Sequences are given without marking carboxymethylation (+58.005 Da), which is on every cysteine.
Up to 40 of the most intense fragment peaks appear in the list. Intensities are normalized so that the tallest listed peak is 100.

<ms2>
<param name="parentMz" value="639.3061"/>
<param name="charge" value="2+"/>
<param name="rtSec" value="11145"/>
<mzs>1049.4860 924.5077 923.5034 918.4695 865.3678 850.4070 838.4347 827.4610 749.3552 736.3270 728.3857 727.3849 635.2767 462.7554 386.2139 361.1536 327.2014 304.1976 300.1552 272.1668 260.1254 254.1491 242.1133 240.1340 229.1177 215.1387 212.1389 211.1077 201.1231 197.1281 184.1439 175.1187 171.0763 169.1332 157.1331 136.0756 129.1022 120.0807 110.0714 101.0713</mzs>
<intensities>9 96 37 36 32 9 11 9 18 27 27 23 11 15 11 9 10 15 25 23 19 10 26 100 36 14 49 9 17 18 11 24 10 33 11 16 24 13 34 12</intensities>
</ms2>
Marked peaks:
175.12	y1 +R
635.28	y5
736.33	y6 +T
865.37	y7 +E
1049.49	y9 +AL
229.12	b2 +LD
300.16	b3 +A
211.11	b2-H2O
201.12	a2
Proposed peptide: LDALETACEVR (prob. 0.99)
Mods: only the fixed ones | Precursor mass error: +0.6 ppm | Intensity explained: 20% | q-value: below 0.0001 | Protein match: Coiled-coil and C2 domain-containing protein 1A (CC2D1A, F7A869) | Location: 763-773 | Protein's organism: Callithrix jacchus | Measured neutral mass: 1276.598 Da | Residues the ladder does not order: L1-D2, A7-V10

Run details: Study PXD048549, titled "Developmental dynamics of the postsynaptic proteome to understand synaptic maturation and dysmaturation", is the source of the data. Species in the dataset: Callithrix jacchus and Mus musculus. Conditions of this sample: health: normal; time: adult; extract: postsynaptic density fraction. Enzyme used for proteolysis: trypsin. Instrument used: Q Exactive HF-X. Fragmentation used: HCD.